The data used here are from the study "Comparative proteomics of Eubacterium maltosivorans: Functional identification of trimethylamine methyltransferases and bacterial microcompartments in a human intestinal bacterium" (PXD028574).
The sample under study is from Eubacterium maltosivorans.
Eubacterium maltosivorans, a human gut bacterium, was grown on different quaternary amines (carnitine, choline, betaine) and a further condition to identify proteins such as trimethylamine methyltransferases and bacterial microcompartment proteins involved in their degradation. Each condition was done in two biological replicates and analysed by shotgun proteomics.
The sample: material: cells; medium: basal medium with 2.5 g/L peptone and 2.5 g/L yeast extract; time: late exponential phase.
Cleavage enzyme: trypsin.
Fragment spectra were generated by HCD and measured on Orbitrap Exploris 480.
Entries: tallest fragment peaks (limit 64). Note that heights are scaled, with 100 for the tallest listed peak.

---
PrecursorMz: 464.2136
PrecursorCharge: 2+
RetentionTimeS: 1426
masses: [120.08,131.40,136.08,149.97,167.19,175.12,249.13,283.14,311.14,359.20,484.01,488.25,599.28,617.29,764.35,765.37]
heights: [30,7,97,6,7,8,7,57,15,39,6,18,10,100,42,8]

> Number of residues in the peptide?
Residue count: 7.

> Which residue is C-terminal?
That is arginine (R).

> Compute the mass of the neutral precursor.
Neutral mass = 2 × (m/z − 1.00728) = 926.413 Da.

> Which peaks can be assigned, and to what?
120.08 (imm(F)), 136.08 (imm(Y)), 175.12 (y1), 283.14 (a2), 311.14 (b2), 359.20 (y3), 488.25 (y4), 599.28 (y5-H2O), 617.29 (y5), 764.35 (y6)

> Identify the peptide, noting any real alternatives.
{"YFEEPSR": "high, 99%"}

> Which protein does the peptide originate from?
IMP dehydrogenase (CPZ25_008460, A0A4P9C9K0), residues 4 to 10.

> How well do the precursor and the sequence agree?
The calculated m/z equals 464.2140; accordingly, the error equals -0.8 ppm.